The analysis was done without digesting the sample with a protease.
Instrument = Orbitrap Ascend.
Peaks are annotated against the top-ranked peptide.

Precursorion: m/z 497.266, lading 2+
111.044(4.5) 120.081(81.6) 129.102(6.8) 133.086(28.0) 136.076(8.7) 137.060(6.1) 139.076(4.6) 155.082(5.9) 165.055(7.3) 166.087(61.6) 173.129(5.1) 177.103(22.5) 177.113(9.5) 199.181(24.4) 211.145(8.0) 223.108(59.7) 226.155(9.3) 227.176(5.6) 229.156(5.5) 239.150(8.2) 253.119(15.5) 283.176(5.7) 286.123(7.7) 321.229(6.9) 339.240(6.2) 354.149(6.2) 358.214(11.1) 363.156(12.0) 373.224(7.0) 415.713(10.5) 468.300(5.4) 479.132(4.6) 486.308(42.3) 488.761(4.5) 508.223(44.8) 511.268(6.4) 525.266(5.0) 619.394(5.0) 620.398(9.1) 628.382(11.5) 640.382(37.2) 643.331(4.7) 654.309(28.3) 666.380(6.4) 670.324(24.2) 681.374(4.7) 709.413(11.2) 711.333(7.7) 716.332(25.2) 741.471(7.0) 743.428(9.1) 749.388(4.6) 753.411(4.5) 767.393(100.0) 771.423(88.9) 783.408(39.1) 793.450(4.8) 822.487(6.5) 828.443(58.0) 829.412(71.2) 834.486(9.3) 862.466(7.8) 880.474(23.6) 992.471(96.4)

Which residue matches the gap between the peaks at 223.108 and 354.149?
Gap: 131.041 | Match: methionine (M) | Residue mass: 131.040

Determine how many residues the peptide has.
Its length is 9 residues.

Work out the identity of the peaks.
120.08 [imm F]; 155.08 [int. PG]; 166.09 [y1]; 211.15 [int. PL]; 223.11 [y2]; 226.16 [b2]; 283.18 [b5-H2O++]; 286.12 [int. PGM]; 321.23 [b3-H2O]; 339.24 [b3]; 354.15 [y3]; 358.21 [int. PLF]; 468.30 [b4-H2O]; 486.31 [b4]; 508.22 [y5]; 640.38 [b6]; 643.33 [int. PLFPGM]; 743.43 [a7]; 753.41 [b7-H2O]; 771.42 [b7]; 828.44 [b8]

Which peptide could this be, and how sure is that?
KPLFPGMGF
Reliability: 99%

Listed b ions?
b2, b3, b4, b6, b7 and b8.